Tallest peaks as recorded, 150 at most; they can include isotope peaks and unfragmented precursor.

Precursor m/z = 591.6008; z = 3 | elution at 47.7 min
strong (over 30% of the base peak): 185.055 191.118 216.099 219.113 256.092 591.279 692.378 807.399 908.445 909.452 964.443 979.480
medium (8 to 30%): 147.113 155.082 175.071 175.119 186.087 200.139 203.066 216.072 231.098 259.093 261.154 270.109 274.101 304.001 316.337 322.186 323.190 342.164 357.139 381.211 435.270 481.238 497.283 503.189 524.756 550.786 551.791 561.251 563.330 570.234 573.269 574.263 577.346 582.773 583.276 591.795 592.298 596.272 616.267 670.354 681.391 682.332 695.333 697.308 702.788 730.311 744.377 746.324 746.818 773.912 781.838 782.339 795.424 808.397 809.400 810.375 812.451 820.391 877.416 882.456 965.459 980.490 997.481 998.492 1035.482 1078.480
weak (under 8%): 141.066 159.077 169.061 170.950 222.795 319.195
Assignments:
y1	147.113
y2	261.154
y4	481.238
b4	503.189
y5	596.272
b5	616.267
y6	695.333
b6	730.311
b9	1078.480
Interpretation: HSDYINANYVDGYNK
How sure: fairly confident
Chemical formula: C78H109N21O27; Mass error: +0.2 ppm; Explained intensity: 8%; Bonds covered: 8 of 14; Residues whose order the peaks leave open: H1-Y4, A7-Y9, G12-Y13

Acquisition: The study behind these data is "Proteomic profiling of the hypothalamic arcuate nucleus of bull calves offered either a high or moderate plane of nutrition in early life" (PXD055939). Derived from Bos taurus. Recorded for this sample: material: hypothalamic arcuate nucleus. Proteolysis: trypsin. Instrument used: Q Exactive HF. Fragmentation used: HCD.